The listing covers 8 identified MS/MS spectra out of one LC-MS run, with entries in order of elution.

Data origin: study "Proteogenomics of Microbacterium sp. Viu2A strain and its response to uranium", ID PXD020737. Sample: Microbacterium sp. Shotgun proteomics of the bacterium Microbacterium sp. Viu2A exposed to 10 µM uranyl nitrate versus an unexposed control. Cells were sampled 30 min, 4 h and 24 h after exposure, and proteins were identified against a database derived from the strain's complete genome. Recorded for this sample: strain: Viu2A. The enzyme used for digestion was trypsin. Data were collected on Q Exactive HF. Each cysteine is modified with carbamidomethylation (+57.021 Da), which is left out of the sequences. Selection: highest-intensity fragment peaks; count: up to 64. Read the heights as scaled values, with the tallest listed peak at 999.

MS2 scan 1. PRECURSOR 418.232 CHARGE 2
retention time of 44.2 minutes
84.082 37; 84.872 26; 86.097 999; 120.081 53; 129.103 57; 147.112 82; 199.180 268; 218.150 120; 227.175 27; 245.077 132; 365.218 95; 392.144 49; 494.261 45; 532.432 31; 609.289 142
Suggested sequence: IIDEFAK
Confidence in the match: 0.99
Alternatives: none in contention
Elemental formula: C39H62N8O12
Calculated mass: 834.4487 Da
Measured neutral mass: 834.449 Da
Labelled peaks:
  84.082 imm. K-NH3
  86.097 imm. L/I
  120.081 imm. F
  129.103 y1-H2O
  147.112 y1
  199.180 a2
  218.150 y2
  227.175 b2
  245.077 internal-DE
  365.218 y3
  392.144 internal-DEF
  494.261 y4
  609.289 y5

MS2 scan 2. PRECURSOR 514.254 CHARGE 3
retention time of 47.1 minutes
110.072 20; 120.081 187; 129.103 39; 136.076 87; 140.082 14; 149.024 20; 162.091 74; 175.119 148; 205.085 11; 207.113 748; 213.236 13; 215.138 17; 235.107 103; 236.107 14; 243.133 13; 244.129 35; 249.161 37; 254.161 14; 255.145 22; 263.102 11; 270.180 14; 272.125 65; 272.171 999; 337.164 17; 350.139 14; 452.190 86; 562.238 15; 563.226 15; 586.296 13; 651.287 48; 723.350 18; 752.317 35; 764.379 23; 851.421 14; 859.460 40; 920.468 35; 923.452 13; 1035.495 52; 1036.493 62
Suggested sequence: SFDGVIAQHAQDPR
Confidence in the match: 0.99
Alternatives: none in contention
Elemental formula: C66H101N21O22
Calculated mass: 1539.7430 Da
Measured neutral mass: 1539.740 Da
Labelled peaks:
  110.072 imm. H
  120.081 imm. F
  175.119 y1
  207.113 a2
  235.107 b2
  254.161 y2-H2O
  255.145 y2-NH3
  263.102 internal-FD
  270.180 internal-GVI
  272.125 internal-DGV
  272.171 y2
  337.164 internal-AQH
  350.139 b3
  452.190 internal-HAQD
  586.296 y5
  723.350 y6
  851.421 y7

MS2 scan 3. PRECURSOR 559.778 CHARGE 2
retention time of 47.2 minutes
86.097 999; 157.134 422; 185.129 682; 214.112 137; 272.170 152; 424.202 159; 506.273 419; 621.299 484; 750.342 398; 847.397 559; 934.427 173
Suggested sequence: IASPEDYAPR
Confidence in the match: 0.99
Alternatives: none in contention
Elemental formula: C49H75N13O17
Calculated mass: 1117.5404 Da
Measured neutral mass: 1117.541 Da
Labelled peaks:
  86.097 imm. L/I
  157.134 a2
  185.129 b2
  272.170 y2
  424.202 y7²⁺
  506.273 y4
  621.299 y5
  750.342 y6
  934.427 y8

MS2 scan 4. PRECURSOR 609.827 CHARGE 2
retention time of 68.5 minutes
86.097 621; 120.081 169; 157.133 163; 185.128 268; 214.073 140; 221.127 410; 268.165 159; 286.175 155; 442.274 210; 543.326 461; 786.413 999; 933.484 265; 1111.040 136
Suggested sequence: LATFGADTPLGR
Confidence in the match: 0.90
Alternatives: none in contention
Elemental formula: C54H87N15O17
Calculated mass: 1217.6404 Da
Measured neutral mass: 1217.639 Da
Labelled peaks:
  86.097 imm. L/I
  120.081 imm. F
  157.133 a2
  185.128 b2
  268.165 b3-H2O
  286.175 b3
  442.274 y4
  543.326 y5
  786.413 y8
  933.484 y9

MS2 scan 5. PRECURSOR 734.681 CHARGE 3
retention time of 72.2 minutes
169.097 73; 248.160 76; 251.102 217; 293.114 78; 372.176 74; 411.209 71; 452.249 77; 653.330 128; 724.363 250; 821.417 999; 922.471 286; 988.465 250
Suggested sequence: MKELEELDYETPANSGFTK
Confidence in the match: 0.90
Alternatives: none in contention
Elemental formula: C96H148N22O35S
Calculated mass: 2201.0198 Da
Measured neutral mass: 2201.021 Da
Labelled peaks:
  169.097 internal-PA
  248.160 y2
  293.114 internal-YE
  372.176 internal-ELE
  411.209 y8²⁺
  452.249 y4
  653.330 y6
  724.363 y7
  821.417 y8
  922.471 y9
  988.465 b8

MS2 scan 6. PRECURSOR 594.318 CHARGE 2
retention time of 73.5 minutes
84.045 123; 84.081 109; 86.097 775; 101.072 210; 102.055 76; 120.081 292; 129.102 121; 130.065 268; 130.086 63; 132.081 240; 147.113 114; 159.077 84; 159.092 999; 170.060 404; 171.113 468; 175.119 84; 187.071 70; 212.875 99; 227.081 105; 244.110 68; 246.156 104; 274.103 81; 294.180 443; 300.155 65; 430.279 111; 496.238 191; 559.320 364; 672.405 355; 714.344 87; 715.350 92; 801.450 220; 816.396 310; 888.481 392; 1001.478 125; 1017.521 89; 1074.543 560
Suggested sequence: IGESELEALAR
Confidence in the match: 0.99
Alternatives: none in contention
Elemental formula: C50H86N14O19
Calculated mass: 1186.6194 Da
Measured neutral mass: 1186.621 Da
Labelled peaks:
  84.045 imm. E-H2O
  86.097 imm. L/I
  102.055 imm. E
  159.077 internal-GE-CO
  171.113 b2
  175.119 y1
  187.071 internal-GE
  246.156 y2
  274.103 internal-GES
  300.155 b3
  430.279 y4
  559.320 y5
  672.405 y6
  801.450 y7
  888.481 y8
  1017.521 y9
  1074.543 y10

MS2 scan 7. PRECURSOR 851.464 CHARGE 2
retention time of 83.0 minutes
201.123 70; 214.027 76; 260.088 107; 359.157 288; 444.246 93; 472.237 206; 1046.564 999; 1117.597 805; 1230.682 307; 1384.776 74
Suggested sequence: ISGDVIAPYQQEIIR
Confidence in the match: 0.90
Alternatives: none in contention
Elemental formula: C76H124N20O24
Calculated mass: 1700.9097 Da
Measured neutral mass: 1700.913 Da
Labelled peaks:
  201.123 b2
  260.088 internal-SGD
  359.157 internal-SGDV
  444.246 a5
  472.237 b5
  1046.564 y8
  1117.597 y9
  1230.682 y10

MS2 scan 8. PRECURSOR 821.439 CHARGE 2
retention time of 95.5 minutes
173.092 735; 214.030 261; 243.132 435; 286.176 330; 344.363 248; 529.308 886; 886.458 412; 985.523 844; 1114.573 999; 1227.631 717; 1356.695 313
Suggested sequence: TAIELEVDEIGPSLR
Confidence in the match: 0.90
Alternatives: none in contention
Elemental formula: C71H120N18O26
Calculated mass: 1640.8621 Da
Measured neutral mass: 1640.863 Da
Labelled peaks:
  173.092 b2
  243.132 internal-IE
  286.176 b3
  529.308 y5
  886.458 y8
  985.523 y9
  1114.573 y10
  1356.695 y12